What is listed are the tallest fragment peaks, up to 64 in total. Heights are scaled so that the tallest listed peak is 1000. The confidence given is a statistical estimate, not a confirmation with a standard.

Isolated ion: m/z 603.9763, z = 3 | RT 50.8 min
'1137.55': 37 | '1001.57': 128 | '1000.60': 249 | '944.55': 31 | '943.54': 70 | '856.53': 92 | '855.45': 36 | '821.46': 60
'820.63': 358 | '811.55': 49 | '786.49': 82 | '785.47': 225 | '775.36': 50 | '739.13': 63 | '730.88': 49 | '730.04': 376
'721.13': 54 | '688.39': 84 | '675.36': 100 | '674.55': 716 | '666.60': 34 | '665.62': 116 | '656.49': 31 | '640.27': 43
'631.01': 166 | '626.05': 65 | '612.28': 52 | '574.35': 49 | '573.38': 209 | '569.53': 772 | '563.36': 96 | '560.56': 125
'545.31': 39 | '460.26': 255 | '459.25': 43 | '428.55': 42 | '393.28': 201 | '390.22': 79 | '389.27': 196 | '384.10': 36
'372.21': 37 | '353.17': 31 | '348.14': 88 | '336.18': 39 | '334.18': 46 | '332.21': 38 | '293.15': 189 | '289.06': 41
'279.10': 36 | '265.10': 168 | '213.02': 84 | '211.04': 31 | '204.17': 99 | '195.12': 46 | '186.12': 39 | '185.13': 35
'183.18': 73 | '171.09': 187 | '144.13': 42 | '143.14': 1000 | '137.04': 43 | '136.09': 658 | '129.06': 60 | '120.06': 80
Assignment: GLYEPIHGSAPDIAGQGK
Conf.: high
Explained intensity: 77% | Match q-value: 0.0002 | Observed mass: 1808.907 Da
Peak annotations:
204.17	y2
332.21	y3
389.27	y4
195.12	y4++
460.26	y5
573.38	y6
688.39	y7
785.47	y8
393.28	y8++
856.53	y9
943.54	y10
1000.60	y11
1137.55	y12
569.53	y12++
626.05	y13++
674.55	y14++
739.13	y15++
820.63	y16++
171.09	b2
334.18	b3
186.12	y2-H2O
372.21	y4-NH3
560.56	y12-H2O++
665.62	y14-H2O++
730.04	y15-H2O++
811.55	y16-H2O++
143.14	a2
136.09	Imm-Y
574.35	y6 M+1
786.49	y8 M+1
944.55	y10 M+1
1001.57	y11 M+1

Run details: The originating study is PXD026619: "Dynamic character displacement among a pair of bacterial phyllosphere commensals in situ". Species in the dataset: Rhizobium sp. Leaf68 and Sphingomonas sp. Leaf257. Two leaf commensal bacteria, Sphingomonas Leaf257 and Rhizobium Leaf68, were recovered from Arabidopsis phyllosphere after mono- or co-colonization and their proteomes compared. Growth on agar served as a reference to in planta conditions. The aim was to test whether co-occurrence shifts proteome allocation. The enzyme used for digestion was trypsin. Fragment spectra were generated by HCD and measured on Orbitrap Fusion. Fragments were measured at unit resolution, so match them within 0.5 m/z.